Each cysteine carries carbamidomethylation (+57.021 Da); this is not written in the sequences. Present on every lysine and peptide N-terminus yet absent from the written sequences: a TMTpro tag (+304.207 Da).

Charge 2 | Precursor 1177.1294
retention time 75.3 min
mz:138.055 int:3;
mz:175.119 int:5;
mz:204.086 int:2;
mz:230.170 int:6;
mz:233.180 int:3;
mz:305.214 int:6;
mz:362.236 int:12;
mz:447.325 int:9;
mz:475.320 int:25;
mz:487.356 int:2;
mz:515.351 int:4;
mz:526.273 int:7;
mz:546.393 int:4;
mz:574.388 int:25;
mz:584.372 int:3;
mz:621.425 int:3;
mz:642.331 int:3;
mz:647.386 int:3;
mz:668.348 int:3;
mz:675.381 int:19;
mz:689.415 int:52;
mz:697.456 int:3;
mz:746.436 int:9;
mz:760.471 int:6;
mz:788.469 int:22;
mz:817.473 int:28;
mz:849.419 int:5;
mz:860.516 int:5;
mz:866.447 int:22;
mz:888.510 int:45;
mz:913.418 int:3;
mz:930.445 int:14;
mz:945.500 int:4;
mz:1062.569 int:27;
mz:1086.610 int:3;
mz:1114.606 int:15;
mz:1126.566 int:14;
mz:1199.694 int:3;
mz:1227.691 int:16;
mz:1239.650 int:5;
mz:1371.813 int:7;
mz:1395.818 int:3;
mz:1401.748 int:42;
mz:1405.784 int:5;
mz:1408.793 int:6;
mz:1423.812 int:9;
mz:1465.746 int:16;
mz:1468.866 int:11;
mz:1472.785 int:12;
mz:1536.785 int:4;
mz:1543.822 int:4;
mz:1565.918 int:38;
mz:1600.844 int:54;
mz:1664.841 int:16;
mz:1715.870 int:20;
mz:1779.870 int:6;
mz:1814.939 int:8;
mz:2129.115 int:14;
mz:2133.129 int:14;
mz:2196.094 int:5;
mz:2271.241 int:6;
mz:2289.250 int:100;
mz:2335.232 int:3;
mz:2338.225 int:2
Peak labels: y1 = 175.119; tag ion = 305.214; b1 = 362.236; a2 = 447.325; b2 = 475.320; a3 = 546.393; b3 = 574.388; y8-CH4SO = 668.348; b4 = 689.415; b5 = 746.436; b6 = 817.473; a7 = 860.516; y10-CH4SO = 866.447; b7 = 888.510; y10-NH3 = 913.418; y10 = 930.445; y12-CH4SO = 1062.569; a9 = 1086.610; b9 = 1114.606; y12 = 1126.566; a10 = 1199.694; b10 = 1227.691; y13 = 1239.650; a12 = 1395.818; y15-CH4SO = 1401.748; b12 = 1423.812; y15 = 1465.746; y16-CH4SO = 1472.785; y16 = 1536.785; y17-CH4SO = 1543.822; y18-CH4SO = 1600.844; y18 = 1664.841; y19-CH4SO = 1715.870; y19 = 1779.870; y20-CH4SO = 1814.939
Likeliest peptide: GIVN(deam)GAAPELPVPTGGPM(ox)AGAR
Certainty: fairly confident
Other candidates: GIVN(deam)GAAPELPVP(ox)TGGPMAGAR, doubtful; GIVN(deam)GAAPELPVPTGGP(ox)MAGAR, doubtful
Localization is not certain.
Molecular formula: C96[13C]7H170N26[15N]2O32S
Monoisotopic mass: 2352.2432 Da
Share of listed intensity explained: 64%
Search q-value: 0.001
Species: Rattus norvegicus
Neutral mass: 2352.244 Da

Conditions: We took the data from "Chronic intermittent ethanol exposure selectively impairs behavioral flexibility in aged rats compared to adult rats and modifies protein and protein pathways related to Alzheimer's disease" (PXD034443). Source species: Rattus norvegicus. Recorded for this sample: material: hippocampus; time: aged (70 weeks old at start); tmt mix: ethanol gavage and water gavage rats; fraction: 22. Protease: trypsin. Instrument for these spectra: Q Exactive HF.